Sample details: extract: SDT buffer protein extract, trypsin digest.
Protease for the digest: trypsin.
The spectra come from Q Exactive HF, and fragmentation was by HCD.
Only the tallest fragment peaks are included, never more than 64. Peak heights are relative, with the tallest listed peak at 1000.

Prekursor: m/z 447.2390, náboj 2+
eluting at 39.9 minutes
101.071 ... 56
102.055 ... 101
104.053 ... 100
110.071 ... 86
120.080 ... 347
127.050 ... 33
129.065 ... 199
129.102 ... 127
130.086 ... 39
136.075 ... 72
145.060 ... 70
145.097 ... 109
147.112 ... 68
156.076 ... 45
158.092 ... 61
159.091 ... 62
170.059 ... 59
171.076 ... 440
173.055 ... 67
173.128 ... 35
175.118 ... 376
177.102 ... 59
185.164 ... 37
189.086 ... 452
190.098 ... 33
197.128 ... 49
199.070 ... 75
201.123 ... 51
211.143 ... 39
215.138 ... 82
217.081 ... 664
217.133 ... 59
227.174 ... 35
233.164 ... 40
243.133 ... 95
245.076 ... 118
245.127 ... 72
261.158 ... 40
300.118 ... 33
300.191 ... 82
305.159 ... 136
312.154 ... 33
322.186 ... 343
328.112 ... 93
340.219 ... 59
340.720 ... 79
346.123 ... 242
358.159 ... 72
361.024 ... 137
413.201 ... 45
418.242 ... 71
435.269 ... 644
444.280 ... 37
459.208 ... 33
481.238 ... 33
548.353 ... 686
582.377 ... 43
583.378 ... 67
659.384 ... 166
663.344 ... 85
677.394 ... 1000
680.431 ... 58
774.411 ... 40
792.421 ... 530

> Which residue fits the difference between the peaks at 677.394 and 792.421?
Delta = 115.027; match: aspartate (D) (residue mass 115.027).

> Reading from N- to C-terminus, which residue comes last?
Residue: arginine (R).

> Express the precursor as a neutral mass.
By the relation M = (m/z − 1.00728) × 2, M is 892.463 Da.

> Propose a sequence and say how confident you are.
TDELLFR - 0.99

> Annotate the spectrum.
102.055 → E immonium
120.080 → F immonium
158.092 → y1-NH3
175.118 → y1
189.086 → a2
199.070 → b2-H2O
215.138 → internal EL-CO
217.081 → b2
227.174 → internal LL
233.164 → internal LF-CO
243.133 → internal EL
245.076 → internal DE
261.158 → internal LF
305.159 → y2-NH3
322.186 → y2
328.112 → b3-H2O
346.123 → b3
358.159 → internal DEL
418.242 → y3-NH3
435.269 → y3
459.208 → b4
548.353 → y4
659.384 → y5-H2O
677.394 → y5
774.411 → y6-H2O
792.421 → y6